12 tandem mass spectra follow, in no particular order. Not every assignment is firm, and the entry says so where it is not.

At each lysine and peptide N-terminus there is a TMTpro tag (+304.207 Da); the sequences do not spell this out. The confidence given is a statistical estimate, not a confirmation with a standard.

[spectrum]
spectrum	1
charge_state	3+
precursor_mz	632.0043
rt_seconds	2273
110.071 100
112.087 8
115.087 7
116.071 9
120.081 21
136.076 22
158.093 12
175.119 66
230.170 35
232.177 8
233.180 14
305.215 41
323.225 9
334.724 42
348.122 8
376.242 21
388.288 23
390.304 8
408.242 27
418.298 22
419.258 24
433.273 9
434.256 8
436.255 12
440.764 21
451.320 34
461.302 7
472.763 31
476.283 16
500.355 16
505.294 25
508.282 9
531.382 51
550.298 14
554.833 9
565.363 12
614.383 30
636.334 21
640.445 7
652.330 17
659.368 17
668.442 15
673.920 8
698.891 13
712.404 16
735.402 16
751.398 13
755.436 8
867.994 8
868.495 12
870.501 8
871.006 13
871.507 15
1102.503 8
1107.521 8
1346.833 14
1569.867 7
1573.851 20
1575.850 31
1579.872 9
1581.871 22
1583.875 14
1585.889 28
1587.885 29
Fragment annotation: 451.320 (y1), 614.383 (y2), 434.256 (b1), 505.294 (b2), 636.334 (b3), 735.402 (b4), 136.076 (immonium Y), 305.215 (tag ion)
Possible identities:
* EAMVM(ox)ANNVYK 45%
* EAM(ox)VMANNVYK 40%
Neutral mass: 1892.991 Da

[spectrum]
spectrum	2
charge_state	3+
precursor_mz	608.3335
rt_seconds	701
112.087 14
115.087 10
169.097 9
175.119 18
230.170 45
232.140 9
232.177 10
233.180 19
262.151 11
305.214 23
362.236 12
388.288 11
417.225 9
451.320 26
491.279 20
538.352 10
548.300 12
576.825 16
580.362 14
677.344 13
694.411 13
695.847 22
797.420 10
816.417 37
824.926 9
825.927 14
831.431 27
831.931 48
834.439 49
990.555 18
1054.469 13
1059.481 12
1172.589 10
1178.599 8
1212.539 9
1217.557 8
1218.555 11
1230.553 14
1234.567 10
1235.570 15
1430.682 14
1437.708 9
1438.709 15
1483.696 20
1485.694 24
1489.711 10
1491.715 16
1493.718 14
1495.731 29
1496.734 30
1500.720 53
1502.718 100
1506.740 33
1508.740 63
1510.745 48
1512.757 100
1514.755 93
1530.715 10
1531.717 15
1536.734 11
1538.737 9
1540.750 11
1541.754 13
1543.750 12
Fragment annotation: 451.320 (y1), 580.362 (y2), 694.411 (y3), 990.555 (y6), 362.236 (b1), 491.279 (b2), 548.300 (b3), 677.344 (b4), 417.225 (b5++), 816.417 (b5-NH3), 112.087 (immonium R-NH3), 305.214 (tag ion)
Possible identities:
* GEGERPAQNEK 90%
Modified residues: only the fixed ones | Matched intensity: 15% | Cleavages seen: 8 of 10 | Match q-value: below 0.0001 | Neutral mass: 1821.979 Da

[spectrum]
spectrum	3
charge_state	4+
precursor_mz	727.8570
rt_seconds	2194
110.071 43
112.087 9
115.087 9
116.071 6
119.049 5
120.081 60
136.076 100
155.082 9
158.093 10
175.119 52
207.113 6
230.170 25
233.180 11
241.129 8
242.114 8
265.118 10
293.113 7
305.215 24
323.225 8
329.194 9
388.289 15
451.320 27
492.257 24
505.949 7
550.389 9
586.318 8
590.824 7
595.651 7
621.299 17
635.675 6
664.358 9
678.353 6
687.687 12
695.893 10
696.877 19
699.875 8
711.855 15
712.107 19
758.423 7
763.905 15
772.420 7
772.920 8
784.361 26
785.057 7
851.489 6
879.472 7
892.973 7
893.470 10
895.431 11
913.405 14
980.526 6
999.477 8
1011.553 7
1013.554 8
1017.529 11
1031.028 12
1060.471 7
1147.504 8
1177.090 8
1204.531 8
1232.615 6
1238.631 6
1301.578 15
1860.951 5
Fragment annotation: 175.119 (y1), 772.420 (b10++), 892.973 (b13++), 595.651 (b13+++), 1031.028 (b15++), 687.687 (b15+++), 1177.090 (b17++), 785.057 (b17+++), 158.093 (y1-NH3), 329.194 (y3-CH4SO), 492.257 (y4-CH4SO), 621.299 (y5-CH4SO), 784.361 (y6-CH4SO), 913.405 (y7-CH4SO), 1060.471 (y8-CH4SO), 1147.504 (y9-CH4SO), 1204.531 (y10-CH4SO), 1301.578 (y11-CH4SO), 590.824 (b7-NH3++), 664.358 (b8-NH3++), 699.875 (b9-NH3++), 763.905 (b10-NH3++), 711.855 (p-CH4SO++++), 242.114 (internal PGS), 112.087 (immonium R-NH3), 120.081 (immonium F), 136.076 (immonium Y), 305.215 (tag ion), 712.107 (p-CH4SO++++ iso1), 772.920 (b10++ iso1), 893.470 (b13++ iso1)
Possible identities:
* EREQPPRFAQPGSFEYEYAM(ox)R 90%
Modified residues: oxidation on M20 | Matched intensity: 61% | Cleavages seen: 5 of 20 | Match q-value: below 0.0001 | Neutral mass: 2907.399 Da

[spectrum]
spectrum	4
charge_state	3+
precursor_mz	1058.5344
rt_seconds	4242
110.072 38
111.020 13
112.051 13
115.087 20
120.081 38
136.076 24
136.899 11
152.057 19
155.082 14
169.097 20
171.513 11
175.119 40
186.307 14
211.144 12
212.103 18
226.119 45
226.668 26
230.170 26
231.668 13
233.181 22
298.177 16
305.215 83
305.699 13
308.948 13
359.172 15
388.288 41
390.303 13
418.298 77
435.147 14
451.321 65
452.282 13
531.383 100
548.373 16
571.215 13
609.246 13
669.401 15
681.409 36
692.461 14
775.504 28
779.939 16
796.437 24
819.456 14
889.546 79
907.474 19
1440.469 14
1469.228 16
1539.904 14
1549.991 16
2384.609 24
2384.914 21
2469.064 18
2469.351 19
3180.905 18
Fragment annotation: 451.321 (y1), 681.409 (y3), 796.437 (y4), 418.298 (b1), 531.383 (b2), 775.504 (b4), 889.546 (b5), 907.474 (y5-NH3), 390.303 (a1), 359.172 (internal PFN), 120.081 (immonium F), 305.215 (tag ion)
Possible identities:
* LLPFNPQLFQNNCGETEQDTEK 90%
Modified residues: only the fixed ones | Matched intensity: 43% | Cleavages seen: 7 of 21 | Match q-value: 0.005 | Neutral mass: 3172.581 Da

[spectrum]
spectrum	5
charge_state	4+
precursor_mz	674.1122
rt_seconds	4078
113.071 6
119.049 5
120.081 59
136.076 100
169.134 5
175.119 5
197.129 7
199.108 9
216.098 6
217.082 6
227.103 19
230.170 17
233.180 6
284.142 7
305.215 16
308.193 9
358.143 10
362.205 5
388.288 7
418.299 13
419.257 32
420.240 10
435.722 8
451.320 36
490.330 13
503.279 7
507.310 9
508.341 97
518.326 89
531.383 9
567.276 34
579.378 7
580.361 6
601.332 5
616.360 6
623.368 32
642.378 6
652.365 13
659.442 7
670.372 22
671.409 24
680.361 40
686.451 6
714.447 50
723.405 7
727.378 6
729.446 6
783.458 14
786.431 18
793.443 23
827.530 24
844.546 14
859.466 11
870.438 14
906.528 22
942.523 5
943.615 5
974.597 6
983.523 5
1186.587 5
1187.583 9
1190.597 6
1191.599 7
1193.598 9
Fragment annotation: 451.320 (y1), 508.341 (y2), 420.240 (b1), 567.276 (b2), 680.361 (b3), 793.443 (b4), 906.528 (b5), 490.330 (y2-H2O), 503.279 (b2-CH4SO), 616.360 (b3-CH4SO), 729.446 (b4-CH4SO), 652.365 (a3), 358.143 (internal PEM), 136.076 (immonium Y), 305.215 (tag ion)
Possible identities:
* DM(ox)IILPEMVGSM(ox)VGVYNGK 50%
* DM(ox)IILPEM(ox)VGSMVGVYNGK 40%
Neutral mass: 2692.420 Da

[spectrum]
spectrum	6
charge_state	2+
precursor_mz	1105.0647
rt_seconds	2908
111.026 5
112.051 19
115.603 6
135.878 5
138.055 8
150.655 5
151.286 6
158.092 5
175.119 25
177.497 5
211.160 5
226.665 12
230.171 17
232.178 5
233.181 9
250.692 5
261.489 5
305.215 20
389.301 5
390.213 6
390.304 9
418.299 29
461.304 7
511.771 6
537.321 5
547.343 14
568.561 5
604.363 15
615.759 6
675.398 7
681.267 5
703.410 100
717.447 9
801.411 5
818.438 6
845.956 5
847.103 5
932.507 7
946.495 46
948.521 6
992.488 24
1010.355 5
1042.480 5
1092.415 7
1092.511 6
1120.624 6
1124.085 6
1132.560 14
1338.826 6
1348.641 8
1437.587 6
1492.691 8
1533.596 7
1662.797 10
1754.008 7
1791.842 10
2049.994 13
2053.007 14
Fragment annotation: 175.119 (y1), 703.410 (y7), 818.438 (y8), 946.495 (y9), 1132.560 (y11), 1348.641 (y13), 1492.691 (y15), 1662.797 (y17), 1791.842 (y18), 418.299 (b1), 547.343 (b2), 604.363 (b3), 717.447 (b4), 158.092 (y1-NH3), 801.411 (y8-NH3), 390.304 (a1), 305.215 (tag ion)
Possible identities:
* LEGLGSSEADQDGLASTVR 99%
Modified residues: only the fixed ones | Matched intensity: 52% | Cleavages seen: 10 of 18 | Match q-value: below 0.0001 | Neutral mass: 2208.115 Da

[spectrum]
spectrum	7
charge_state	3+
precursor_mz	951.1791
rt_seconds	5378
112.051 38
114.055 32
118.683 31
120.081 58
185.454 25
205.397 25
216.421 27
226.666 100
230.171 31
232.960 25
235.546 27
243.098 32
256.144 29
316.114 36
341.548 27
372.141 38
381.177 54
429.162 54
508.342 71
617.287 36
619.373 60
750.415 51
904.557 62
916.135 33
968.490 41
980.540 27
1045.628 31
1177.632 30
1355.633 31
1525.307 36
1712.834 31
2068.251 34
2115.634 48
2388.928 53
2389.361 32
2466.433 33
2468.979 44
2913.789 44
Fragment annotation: 508.342 (y2), 904.557 (y5), 619.373 (b3), 750.415 (b4), 968.490 (b6), 381.177 (internal EPGP), 120.081 (immonium F)
Possible identities:
* SNLMMSLFEPGPEPLPWLGK 90%
Modified residues: only the fixed ones | Matched intensity: 26% | Cleavages seen: 5 of 19 | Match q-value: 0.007 | Neutral mass: 2850.515 Da

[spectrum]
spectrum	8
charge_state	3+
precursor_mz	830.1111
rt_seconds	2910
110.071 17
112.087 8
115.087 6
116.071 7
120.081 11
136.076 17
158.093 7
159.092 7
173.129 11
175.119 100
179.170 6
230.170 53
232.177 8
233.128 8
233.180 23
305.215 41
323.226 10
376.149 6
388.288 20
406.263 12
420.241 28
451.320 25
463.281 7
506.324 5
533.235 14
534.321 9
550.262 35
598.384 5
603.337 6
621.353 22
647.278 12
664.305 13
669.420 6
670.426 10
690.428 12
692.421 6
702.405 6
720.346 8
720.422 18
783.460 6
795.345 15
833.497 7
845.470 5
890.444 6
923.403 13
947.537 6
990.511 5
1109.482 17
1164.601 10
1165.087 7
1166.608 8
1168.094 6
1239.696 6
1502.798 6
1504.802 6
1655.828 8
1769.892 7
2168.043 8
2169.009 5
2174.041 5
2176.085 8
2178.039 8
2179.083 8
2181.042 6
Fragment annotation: 175.119 (y1), 550.262 (y4), 664.305 (y5), 795.345 (y6), 923.403 (y7), 1109.482 (y8), 1655.828 (y10), 406.263 (b1), 463.281 (b2), 534.321 (b3), 621.353 (b4), 720.422 (b5), 833.497 (b6), 690.428 (b8++), 158.093 (y1-NH3), 533.235 (y4-NH3), 647.278 (y5-NH3), 603.337 (b4-H2O), 702.405 (b5-H2O), 506.324 (a3), 376.149 (internal PYD), 112.087 (immonium R-NH3), 136.076 (immonium Y), 159.092 (immonium W), 305.215 (tag ion)
Possible identities:
* TGASVLNKWQMNPYDR 99%
Modified residues: only the fixed ones | Matched intensity: 51% | Cleavages seen: 12 of 15 | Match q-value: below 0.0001 | Neutral mass: 2487.311 Da

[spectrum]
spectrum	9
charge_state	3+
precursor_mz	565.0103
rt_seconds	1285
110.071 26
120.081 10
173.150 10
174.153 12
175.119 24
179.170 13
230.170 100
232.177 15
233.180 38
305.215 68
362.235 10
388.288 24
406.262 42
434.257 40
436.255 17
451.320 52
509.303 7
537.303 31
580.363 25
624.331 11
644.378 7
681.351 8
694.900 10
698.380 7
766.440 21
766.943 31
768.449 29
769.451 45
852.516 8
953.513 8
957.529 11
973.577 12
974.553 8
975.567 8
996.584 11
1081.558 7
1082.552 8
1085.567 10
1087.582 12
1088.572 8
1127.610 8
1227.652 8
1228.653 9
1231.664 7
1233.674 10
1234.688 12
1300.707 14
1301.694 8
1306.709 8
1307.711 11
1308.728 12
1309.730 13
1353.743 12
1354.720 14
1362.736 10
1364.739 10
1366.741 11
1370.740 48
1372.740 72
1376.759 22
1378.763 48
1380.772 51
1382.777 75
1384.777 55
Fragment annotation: 451.320 (y1), 580.363 (y2), 644.378 (y6++), 406.262 (b1), 537.303 (b2), 624.331 (b3), 681.351 (b4), 509.303 (a2), 305.215 (tag ion)
Possible identities:
* TMSGKEK 90%
Modified residues: only the fixed ones | Matched intensity: 18% | Cleavages seen: 6 of 6 | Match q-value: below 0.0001 | Neutral mass: 1692.009 Da

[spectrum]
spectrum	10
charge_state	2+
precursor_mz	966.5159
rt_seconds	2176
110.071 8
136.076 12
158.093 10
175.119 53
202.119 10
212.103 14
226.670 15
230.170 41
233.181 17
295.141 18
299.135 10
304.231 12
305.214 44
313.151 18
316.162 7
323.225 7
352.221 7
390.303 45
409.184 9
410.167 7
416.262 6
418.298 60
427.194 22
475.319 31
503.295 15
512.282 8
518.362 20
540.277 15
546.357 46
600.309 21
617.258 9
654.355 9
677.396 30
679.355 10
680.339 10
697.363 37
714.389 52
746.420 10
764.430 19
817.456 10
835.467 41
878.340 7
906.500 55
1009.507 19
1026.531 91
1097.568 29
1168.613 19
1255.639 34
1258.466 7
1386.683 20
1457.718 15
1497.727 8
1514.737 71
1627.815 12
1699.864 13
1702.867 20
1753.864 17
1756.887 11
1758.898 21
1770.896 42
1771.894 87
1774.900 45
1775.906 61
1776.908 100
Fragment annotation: 175.119 (y1), 416.262 (y3), 503.295 (y4), 714.389 (y6), 1026.531 (y9), 1097.568 (y10), 1168.613 (y11), 1255.639 (y12), 1386.683 (y13), 1457.718 (y14), 1514.737 (y15), 418.298 (b1), 475.319 (b2), 546.357 (b3), 677.396 (b4), 764.430 (b5), 835.467 (b6), 906.500 (b7), 158.093 (y1-NH3), 600.309 (y5-NH3), 697.363 (y6-NH3), 1009.507 (y9-NH3), 746.420 (b5-H2O), 817.456 (b6-H2O), 1627.815 (b14-NH3), 390.303 (a1), 518.362 (a3), 212.103 (internal PN), 295.141 (internal PSQ-H2O), 299.135 (internal PNS), 313.151 (internal PSQ), 427.194 (internal SQPN), 540.277 (internal PNSQI), 305.214 (tag ion)
Possible identities:
* LGAMSAAPSQPNSQIR 99%
Modified residues: only the fixed ones | Matched intensity: 61% | Cleavages seen: 11 of 15 | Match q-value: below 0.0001 | Neutral mass: 1931.017 Da

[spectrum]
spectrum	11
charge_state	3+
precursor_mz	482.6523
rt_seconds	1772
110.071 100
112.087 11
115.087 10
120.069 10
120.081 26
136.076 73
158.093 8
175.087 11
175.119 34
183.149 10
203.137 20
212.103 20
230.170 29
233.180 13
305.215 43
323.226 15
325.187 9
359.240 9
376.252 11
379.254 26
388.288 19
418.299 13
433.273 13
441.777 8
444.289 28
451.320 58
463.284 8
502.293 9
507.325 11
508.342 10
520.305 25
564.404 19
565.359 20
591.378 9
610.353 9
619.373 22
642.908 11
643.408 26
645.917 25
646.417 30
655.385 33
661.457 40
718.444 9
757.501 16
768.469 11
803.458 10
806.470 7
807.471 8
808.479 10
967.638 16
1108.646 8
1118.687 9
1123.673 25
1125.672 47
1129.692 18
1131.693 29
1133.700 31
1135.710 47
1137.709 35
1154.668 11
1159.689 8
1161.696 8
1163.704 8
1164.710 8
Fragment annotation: 451.320 (y1), 564.404 (y2), 661.457 (y3), 441.777 (b5++), 757.501 (y4-NH3), 379.254 (y4-NH3++), 655.385 (b3-NH3), 768.469 (b4-NH3), 433.273 (b5-NH3++), 112.087 (immonium R-NH3), 305.215 (tag ion)
Possible identities:
* RPNLPLK 98%
Modified residues: only the fixed ones | Matched intensity: 21% | Cleavages seen: 3 of 6 | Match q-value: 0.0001 | Neutral mass: 1444.935 Da

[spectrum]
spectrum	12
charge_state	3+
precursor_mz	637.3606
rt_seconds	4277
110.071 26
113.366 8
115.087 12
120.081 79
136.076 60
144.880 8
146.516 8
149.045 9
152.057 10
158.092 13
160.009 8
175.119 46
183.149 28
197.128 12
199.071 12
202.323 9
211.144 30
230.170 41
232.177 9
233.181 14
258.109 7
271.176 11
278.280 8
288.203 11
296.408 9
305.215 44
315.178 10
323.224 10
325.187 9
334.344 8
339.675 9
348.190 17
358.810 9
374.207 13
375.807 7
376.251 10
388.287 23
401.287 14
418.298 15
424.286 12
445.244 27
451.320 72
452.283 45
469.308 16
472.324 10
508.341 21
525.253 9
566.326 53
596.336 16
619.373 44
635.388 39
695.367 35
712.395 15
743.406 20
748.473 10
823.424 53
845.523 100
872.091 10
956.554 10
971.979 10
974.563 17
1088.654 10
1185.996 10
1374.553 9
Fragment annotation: 175.119 (y1), 288.203 (y2), 401.287 (y3), 472.324 (y4), 635.388 (y5), 748.473 (y6), 845.523 (y7), 974.563 (y8), 452.283 (b1), 566.326 (b2), 695.367 (b3), 823.424 (b4), 158.092 (y1-NH3), 271.176 (y2-NH3), 956.554 (y8-H2O), 424.286 (a1), 183.149 (internal PI-CO), 211.144 (internal PI), 258.109 (internal EQ), 348.190 (internal IYA), 374.207 (internal PIY), 445.244 (internal PIYA), 120.081 (immonium F), 136.076 (immonium Y), 305.215 (tag ion)
Possible identities:
* FNEQIEPIYALLR 99%
Modified residues: only the fixed ones | Matched intensity: 58% | Cleavages seen: 12 of 12 | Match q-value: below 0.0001 | Neutral mass: 1909.060 Da

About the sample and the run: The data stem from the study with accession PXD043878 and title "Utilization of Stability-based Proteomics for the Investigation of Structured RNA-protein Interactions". The sample originates from Homo sapiens. Sample details: strain: LNCaP; material: nuclear lysate. Proteolysis was carried out with trypsin. Spectra were acquired by HCD fragmentation; the instrument was Orbitrap Exploris 480.